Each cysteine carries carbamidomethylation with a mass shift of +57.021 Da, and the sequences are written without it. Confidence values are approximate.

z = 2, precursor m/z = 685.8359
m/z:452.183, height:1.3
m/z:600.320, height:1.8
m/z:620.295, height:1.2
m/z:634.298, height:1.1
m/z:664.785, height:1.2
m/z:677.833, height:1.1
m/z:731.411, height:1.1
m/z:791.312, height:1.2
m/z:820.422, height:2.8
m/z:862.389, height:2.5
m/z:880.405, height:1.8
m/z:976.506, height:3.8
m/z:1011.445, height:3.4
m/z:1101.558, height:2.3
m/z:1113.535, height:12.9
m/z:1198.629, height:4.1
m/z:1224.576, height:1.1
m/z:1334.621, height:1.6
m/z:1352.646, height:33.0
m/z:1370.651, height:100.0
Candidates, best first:
* EQHGVTVEMVNK (confidence 0.90)
Precursor error: -6.4 ppm; Share of listed intensity explained: 66%; Backbone bonds with an ion: 7 of 11; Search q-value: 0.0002; Organism: Periconia digitata; Observed mass: 1369.657 Da; Order not fixed by the main ion series: E1-H3, T6-V7, V10-N11
Annotation: 452.183 b4; 620.295 y5; 634.298 b6-H2O; 820.422 y7; 862.389 b8-H2O; 880.405 b8; 976.506 y9; 1011.445 b9; 1224.576 b11; 1370.651 prec

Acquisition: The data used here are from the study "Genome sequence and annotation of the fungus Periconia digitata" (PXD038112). Sample source (organism): Periconia digitata. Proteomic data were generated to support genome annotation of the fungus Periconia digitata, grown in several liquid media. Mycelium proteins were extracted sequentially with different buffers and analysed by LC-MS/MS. Sample details: strain: Y3 (CNCM I-4278); material: mycelium. Proteins were cut into peptides with trypsin. Instrument of acquisition: timsTOF Pro.